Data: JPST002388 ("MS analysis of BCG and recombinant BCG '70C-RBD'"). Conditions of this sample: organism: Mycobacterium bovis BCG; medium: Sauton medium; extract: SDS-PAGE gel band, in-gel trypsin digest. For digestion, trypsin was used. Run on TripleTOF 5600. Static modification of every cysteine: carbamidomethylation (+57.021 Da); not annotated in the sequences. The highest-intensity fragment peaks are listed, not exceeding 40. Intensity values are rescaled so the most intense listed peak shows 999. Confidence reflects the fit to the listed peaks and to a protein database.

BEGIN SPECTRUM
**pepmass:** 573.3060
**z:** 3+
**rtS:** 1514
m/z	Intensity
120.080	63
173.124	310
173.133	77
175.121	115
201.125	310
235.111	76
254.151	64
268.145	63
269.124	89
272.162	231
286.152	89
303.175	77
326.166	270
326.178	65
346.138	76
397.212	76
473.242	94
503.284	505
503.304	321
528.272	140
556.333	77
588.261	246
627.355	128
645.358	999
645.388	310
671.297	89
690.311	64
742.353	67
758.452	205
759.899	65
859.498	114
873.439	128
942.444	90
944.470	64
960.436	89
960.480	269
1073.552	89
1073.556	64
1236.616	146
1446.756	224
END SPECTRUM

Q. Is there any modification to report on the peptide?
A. Negative.

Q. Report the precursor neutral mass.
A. By the relation M = (m/z − 1.00728) × 3, M is 1716.896 Da.

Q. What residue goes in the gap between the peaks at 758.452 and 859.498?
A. Measured gap 101.046 versus residue mass 101.048: a match to threonine (T).

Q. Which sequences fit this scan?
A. SLAPLDFDTIAASIQR
P(correct): 99%
Close rivals: none

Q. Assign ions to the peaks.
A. 645.358 = y6, 503.284 = y4, 173.124 = a2, 201.125 = b2, 326.166 = int. PLD, 960.480 = b9, 588.261 = int. PLDFD, 272.162 = b3, 1446.756 = y13, 758.452 = y7, 1236.616 = y11, 627.355 = y6-H2O, 175.121 = y1, 859.498 = y8, 473.242 = int. PLDF, 942.444 = b9-H2O, 1073.552 = b10, 286.152 = y2-NH3, 303.175 = y2, 556.333 = y5-H2O, 397.212 = int. APLD, 254.151 = b3-H2O, 120.080 = imm(F)

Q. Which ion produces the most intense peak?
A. The ion y6 accounts for m/z 645.358: the last 6 residues (AASIQR), charge 1+.

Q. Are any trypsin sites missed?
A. No missed sites.

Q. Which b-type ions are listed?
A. b2, b3, b9 and b10.

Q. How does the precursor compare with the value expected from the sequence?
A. Using the theoretical m/z of 573.3088, one obtains an error of -4.9 ppm.